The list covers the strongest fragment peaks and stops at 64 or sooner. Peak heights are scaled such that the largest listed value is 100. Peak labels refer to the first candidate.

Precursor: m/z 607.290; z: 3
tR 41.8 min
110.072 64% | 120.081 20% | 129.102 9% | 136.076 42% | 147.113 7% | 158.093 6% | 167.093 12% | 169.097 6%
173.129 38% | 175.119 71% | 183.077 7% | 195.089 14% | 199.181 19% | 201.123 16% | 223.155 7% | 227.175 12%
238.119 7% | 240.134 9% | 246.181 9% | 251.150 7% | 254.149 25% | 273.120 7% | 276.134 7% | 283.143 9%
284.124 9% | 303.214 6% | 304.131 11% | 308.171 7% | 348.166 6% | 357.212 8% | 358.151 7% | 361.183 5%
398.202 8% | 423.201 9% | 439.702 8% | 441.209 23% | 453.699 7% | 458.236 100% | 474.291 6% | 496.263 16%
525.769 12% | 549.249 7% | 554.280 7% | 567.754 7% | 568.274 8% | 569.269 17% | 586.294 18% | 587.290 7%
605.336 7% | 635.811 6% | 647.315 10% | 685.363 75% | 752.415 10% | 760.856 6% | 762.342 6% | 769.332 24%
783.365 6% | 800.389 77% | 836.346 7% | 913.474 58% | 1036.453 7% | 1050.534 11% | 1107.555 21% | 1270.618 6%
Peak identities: 458.236: y4 | 800.389: y7 | 685.363: y6 | 175.119: y1 | 110.072: H immonium | 913.474: y8 | 136.076: Y immonium | 441.209: y4-NH3 | 1107.555: y10 | 120.081: F immonium | 586.294: y5 | 569.269: y5-NH3 | 195.089: int(GH) | 525.769: y9++ | 167.093: int(GH-CO) | 1050.534: y9 | 284.124: int(PAD) | 423.201: int(GHLD) | 308.171: int(GHL) | 273.120: y2-NH3 | 251.150: int(HL) | 554.280: y10++ | 358.151: int(YGH) | 223.155: int(HL-CO) | 635.811: y11++ | 158.093: y1-NH3 | 169.097: int(PA) | 1270.618: y11 | 783.365: y7-NH3 | 361.183: y3
Best candidate: [Acetyl]-TVC[Carbamidomethyl]FYGHLDVQPADR - highly likely, 90%
Chemical formula: C80H118N22O25S
Monoisotopic mass: 1818.8359 Da
Explained intensity: 67%
Cleavages seen: 10 of 14
Source protein: Beta-Ala-His dipeptidase (CNDP1, Q96KN2)
Protein positions: 126-140
Species: Homo sapiens
Observed mass: 1818.848 Da

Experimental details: This one is from Homo sapiens. Fragmented using HCD.